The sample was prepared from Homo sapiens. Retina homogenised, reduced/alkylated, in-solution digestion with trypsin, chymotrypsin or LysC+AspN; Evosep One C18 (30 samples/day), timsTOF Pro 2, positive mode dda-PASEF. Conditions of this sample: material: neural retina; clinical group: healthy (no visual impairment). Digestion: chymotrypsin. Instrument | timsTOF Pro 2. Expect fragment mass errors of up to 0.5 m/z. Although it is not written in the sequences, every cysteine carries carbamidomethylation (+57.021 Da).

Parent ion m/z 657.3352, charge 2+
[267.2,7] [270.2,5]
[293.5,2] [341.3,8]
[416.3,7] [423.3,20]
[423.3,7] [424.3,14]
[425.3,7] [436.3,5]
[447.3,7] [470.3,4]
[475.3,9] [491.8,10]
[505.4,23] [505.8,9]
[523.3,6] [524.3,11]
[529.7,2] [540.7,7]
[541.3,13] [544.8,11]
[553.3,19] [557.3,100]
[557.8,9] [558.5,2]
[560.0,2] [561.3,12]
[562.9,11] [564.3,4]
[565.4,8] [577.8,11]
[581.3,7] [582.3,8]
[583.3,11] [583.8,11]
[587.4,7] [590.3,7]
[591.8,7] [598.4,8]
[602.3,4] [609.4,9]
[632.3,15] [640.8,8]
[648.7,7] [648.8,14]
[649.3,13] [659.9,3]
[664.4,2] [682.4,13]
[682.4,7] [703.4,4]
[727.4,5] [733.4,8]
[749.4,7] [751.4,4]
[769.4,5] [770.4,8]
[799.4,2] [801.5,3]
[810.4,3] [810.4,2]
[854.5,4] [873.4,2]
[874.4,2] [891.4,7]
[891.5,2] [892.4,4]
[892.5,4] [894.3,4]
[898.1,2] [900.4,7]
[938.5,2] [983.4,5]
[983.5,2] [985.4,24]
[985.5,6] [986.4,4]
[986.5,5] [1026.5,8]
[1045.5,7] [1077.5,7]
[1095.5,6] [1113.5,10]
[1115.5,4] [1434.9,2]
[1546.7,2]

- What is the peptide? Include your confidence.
  TVKSESTGTPGHL
Match confidence: 99%

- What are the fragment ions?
  416.3 b4 | 423.3 y4 | 524.3 y5 | 557.3 y11++ | 581.3 y6 | 632.3 b6 | 664.4 y7-H2O | 682.4 y7 | 733.4 b7 | 751.4 y8-H2O | 769.4 y8 | 873.4 b9-H2O | 891.4 b9 | 985.4 y10 | 1045.5 b11 | 1095.5 y11-H2O | 1113.5 y11

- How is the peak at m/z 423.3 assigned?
  That peak, m/z 423.3, is y4: the last 4 residues (PGHL), charge 1+.

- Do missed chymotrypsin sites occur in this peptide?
  No missed cleavages.

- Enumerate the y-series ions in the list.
  y4, y5, y6, y7, y8, y10 and y11.